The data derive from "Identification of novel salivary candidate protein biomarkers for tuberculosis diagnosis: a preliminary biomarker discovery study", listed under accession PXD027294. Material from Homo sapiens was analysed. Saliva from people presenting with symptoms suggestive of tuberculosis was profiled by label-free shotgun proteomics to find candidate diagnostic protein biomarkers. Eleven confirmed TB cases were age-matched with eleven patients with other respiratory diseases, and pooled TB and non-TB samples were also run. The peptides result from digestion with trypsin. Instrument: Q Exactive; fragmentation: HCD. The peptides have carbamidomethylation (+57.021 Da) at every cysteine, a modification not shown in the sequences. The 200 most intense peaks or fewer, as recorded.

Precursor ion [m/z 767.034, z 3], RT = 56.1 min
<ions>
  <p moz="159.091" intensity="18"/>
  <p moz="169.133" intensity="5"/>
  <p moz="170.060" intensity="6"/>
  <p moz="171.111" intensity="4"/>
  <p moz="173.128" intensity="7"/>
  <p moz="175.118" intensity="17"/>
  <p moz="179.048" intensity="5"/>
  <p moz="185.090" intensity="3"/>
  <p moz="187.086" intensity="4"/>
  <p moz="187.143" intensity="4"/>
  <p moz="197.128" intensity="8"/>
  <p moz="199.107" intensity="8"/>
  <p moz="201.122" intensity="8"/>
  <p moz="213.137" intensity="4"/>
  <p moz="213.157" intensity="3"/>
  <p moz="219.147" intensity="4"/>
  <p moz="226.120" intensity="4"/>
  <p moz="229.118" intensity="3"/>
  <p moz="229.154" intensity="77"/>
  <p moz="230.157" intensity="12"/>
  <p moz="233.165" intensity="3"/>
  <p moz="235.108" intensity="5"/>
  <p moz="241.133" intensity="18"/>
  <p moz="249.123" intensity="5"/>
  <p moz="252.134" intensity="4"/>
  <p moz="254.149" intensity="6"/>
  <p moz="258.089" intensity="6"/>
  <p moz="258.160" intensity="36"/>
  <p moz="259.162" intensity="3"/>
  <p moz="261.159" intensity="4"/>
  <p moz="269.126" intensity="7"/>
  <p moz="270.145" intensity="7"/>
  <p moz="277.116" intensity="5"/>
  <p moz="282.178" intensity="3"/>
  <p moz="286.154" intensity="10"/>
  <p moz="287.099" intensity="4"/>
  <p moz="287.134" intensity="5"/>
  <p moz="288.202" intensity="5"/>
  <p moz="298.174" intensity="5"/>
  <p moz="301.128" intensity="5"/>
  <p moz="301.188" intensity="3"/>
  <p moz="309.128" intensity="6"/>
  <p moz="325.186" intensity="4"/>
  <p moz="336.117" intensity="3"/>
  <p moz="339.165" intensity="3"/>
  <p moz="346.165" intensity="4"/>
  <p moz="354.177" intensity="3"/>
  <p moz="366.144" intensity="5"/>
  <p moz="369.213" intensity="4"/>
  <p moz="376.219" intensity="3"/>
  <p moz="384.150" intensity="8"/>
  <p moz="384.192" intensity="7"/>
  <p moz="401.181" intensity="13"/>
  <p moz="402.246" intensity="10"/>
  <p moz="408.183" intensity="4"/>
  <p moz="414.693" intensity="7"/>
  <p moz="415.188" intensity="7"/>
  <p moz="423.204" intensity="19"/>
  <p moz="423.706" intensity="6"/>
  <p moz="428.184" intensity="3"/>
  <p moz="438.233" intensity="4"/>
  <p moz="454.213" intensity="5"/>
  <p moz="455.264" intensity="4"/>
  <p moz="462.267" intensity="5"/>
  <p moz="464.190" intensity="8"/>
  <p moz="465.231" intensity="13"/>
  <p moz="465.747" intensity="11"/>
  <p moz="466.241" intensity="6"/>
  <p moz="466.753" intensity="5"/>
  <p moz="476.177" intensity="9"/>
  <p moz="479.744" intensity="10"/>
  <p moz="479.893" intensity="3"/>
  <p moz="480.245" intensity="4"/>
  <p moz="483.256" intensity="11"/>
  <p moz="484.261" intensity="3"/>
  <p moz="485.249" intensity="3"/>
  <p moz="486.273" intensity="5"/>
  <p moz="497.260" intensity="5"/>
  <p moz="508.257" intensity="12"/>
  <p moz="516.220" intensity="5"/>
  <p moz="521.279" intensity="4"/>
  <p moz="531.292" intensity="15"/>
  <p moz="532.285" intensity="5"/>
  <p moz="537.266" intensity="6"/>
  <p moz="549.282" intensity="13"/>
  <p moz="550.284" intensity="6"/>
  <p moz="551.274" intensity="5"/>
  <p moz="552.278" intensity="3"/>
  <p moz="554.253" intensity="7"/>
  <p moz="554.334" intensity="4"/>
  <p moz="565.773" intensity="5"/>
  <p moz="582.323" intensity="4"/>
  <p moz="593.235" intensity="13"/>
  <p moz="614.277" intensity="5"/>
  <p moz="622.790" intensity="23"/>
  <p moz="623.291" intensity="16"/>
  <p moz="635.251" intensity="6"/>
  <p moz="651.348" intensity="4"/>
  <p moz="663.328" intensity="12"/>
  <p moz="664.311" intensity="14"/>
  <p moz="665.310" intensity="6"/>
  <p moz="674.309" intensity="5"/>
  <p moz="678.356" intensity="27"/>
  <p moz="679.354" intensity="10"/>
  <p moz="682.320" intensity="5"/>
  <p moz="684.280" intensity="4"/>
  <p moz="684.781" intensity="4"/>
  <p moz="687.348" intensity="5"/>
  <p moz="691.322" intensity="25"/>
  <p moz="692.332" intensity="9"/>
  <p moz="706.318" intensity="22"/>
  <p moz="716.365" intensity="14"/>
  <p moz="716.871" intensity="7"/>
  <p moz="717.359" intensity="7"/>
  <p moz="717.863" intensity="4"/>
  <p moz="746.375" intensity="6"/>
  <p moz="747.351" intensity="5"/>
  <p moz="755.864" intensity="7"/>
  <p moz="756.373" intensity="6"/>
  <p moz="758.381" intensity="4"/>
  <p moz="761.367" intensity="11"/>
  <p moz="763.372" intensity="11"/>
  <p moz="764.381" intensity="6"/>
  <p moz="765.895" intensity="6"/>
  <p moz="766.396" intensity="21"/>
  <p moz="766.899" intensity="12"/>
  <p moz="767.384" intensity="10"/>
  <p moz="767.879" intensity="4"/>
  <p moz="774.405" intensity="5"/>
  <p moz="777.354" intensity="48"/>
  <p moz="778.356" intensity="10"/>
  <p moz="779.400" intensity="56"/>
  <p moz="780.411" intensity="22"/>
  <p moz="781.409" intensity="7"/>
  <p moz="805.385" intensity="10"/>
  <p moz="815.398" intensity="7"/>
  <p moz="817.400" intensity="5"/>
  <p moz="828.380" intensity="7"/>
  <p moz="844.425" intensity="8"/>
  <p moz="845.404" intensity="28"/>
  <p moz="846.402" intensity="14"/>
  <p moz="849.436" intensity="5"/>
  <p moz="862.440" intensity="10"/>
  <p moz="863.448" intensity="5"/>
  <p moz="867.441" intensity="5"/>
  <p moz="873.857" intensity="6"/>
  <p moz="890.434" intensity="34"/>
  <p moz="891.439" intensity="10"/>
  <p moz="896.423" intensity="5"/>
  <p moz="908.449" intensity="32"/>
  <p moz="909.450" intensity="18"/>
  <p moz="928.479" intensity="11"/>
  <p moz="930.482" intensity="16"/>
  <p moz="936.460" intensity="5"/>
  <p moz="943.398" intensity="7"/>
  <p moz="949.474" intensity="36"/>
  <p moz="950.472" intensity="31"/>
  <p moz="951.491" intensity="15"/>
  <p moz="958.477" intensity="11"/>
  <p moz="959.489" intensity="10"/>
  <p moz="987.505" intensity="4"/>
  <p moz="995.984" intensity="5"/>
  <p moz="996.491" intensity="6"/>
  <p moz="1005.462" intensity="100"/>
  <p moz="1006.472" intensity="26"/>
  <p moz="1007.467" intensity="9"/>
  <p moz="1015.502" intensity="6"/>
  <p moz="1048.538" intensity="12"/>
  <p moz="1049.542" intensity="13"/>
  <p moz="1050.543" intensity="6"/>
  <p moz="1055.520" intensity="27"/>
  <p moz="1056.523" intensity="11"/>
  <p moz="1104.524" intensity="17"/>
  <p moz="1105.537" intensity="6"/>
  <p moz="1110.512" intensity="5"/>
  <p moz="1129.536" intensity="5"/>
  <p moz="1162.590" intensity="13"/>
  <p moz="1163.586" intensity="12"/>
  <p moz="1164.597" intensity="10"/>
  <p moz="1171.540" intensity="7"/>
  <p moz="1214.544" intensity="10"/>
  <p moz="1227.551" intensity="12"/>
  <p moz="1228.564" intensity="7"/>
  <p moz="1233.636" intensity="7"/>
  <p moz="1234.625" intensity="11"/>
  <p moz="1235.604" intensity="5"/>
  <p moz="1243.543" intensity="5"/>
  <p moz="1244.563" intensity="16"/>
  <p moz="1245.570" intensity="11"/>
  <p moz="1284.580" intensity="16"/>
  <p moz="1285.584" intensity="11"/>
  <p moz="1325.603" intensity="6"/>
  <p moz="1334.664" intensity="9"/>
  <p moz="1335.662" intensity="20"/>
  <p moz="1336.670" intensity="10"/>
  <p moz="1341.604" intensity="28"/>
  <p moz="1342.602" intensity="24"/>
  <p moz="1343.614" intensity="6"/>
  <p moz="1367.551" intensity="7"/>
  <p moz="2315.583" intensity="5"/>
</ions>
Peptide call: NGHRPEPGLGGGDFETFENLR [99%]
Mods: none
Chemical formula: C99H147N31O33
Calculated monoisotopic mass: 2298.0778 Da
Explained intensity: 34%
Bonds covered: 16 of 20
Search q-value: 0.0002
Protein: Mucin-5B (MUC5B, Q9HC84)
Neutral mass: 2298.080 Da
Stretches of unproven order: N1-H3, P5-E6, P7-G8
Peak identities:
| m/z | ion |
|---|---|
| 175.118 | y1 |
| 287.099 | int(GGGD) |
| 288.202 | y2 |
| 309.128 | b3 |
| 325.186 | int(PGLG) |
| 346.165 | b6^2 |
| 402.246 | y3 |
| 414.693 | b8-NH3^2 |
| 423.204 | b8^2 |
| 423.706 | b8^2 isotope |
| 465.231 | b4 |
| 479.744 | b9^2 |
| 480.245 | b9^2 isotope |
| 508.257 | b10^2 |
| 531.292 | y4 |
| 614.277 | y10^2 |
| 622.790 | b13^2 |
| 623.291 | b13^2 isotope |
| 663.328 | a6 |
| 674.309 | b6-NH3 |
| 678.356 | y5 |
| 679.354 | y5 isotope |
| 691.322 | b6 |
| 692.332 | b6 isotope |
| 747.351 | y14-H2O^2 |
| 761.367 | prec-NH3^3 |
| 779.400 | y6 |
| 817.400 | a8 |
| 828.380 | b8-NH3 |
| 845.404 | b8 |
| 846.402 | b8 isotope |
| 890.434 | y7-H2O |
| 891.439 | y7-H2O isotope |
| 908.449 | y7 |
| 909.450 | y7 isotope |
| 930.482 | a9 |
| 958.477 | b9 |
| 987.505 | a10 |
| 995.984 | y18^2 |
| 996.491 | y18^2 isotope |
| 1015.502 | b10 |
| 1055.520 | y8 |
| 1056.523 | y8 isotope |
| 1129.536 | b12 |
| 1227.551 | y10 |
| 1228.564 | y10 isotope |
| 1244.563 | b13 |
| 1245.570 | b13 isotope |
| 1284.580 | y11 |
| 1285.584 | y11 isotope |
| 1341.604 | y12 |
| 1342.602 | y12 isotope |
| 1343.614 | y12 2nd isotope |